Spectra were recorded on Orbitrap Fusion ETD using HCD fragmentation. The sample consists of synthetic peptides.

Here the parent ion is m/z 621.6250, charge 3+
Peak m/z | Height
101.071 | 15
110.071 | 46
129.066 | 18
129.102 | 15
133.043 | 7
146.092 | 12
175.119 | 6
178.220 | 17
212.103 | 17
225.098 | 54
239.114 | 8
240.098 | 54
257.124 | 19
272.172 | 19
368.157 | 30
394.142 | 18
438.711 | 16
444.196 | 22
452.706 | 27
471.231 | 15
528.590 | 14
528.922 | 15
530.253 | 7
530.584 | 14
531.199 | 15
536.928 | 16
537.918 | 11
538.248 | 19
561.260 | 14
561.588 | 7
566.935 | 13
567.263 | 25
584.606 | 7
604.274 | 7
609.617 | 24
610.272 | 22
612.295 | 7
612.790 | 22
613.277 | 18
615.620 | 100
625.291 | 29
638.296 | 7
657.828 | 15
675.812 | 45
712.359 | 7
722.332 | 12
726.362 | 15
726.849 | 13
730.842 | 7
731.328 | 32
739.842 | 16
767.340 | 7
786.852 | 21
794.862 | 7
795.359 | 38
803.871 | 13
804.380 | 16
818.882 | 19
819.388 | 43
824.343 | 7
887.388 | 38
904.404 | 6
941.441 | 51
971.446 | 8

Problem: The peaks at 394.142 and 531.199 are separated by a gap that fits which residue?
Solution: The match is histidine (H): gap 137.057, residue mass 137.059.

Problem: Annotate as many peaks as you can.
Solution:
101.071 a1
110.071 imm(H)
129.066 y2-H2O
133.043 imm(C(cam))
239.114 b2-H2O
240.098 b2-NH3
257.124 b2
368.157 b3-NH3
394.142 y4
452.706 b8-H2O++
471.231 y9++
531.199 y5
615.620 precursor-H2O+++
625.291 y12++
657.828 b12-H2O++
675.812 y13++
726.362 b13-H2O++
726.849 b13-NH3++
730.842 y14-H2O++
739.842 y14++
767.340 b7-H2O
794.862 y15-H2O++
795.359 y15-NH3++
803.871 y15++
804.380 y15++ isotope
904.404 b8-H2O
941.441 y9

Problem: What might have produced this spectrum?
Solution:
1) QQQQTGNHPITVHC[Carbamidomethyl]SAG - 99%

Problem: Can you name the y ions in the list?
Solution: y4, y5, y9, y12, y13, y14 and y15.

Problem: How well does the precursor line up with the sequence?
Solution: The error is +2.3 ppm relative to the theoretical m/z of 621.6236.

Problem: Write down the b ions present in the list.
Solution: b2.

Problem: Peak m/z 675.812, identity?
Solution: The ion y13++ gives the peak at m/z 675.812; it corresponds to the last 13 residues (TGNHPITVHCSAG), charge 2+.